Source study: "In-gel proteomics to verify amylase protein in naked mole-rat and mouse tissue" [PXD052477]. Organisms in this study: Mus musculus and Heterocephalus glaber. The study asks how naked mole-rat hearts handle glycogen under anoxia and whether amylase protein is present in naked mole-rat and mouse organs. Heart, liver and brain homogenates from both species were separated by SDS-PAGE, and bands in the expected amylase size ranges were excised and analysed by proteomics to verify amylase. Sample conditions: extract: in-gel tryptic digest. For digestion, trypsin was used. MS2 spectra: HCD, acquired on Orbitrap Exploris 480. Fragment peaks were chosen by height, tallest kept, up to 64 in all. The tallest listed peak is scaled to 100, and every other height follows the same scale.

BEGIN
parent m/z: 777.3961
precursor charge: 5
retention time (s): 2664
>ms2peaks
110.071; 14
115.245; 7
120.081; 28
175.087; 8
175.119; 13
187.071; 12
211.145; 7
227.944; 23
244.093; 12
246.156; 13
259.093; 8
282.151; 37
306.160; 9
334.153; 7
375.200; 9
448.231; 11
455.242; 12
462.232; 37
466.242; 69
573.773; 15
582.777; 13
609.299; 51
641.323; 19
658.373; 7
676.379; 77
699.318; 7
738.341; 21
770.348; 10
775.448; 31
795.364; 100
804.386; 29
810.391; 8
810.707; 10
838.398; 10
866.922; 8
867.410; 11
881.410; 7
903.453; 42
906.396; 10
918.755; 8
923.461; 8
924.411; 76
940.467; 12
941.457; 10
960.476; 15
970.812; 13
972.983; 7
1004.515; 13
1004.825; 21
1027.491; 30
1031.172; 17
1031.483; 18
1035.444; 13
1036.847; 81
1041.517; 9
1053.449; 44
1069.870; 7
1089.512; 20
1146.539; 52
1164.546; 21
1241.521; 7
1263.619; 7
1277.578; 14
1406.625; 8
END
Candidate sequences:
* HGGTIPIVPTAEFQDRISGASEKDIVHSGLAYTMER (90%)
Explained intensity: 42%
Backbone bonds with an ion: 12 of 35
Measured neutral mass: 3881.944 Da
Stretches of unproven order: H1-I5, P9-T10, A11-I25, G29-L30, Y32-E35
Peak annotations: 1036.847 y28+++; 676.379 b7+; 466.242 b5+; 1146.539 y10-H2O+; 282.151 b6++; 775.448 b8+; 1027.491 y9+; 120.081 imm(F); 1164.546 y10+; 573.773 y10-H2O++; 110.071 imm(H); 582.777 y10++; 175.119 y1+; 970.812 y26+++; 244.093 internal QD; 940.467 y8+; 448.231 b5-H2O+; 770.348 y6+; 1263.619 y11+; 699.318 y5+; 211.145 internal IP; 1069.870 y29+++; 658.373 b7-H2O+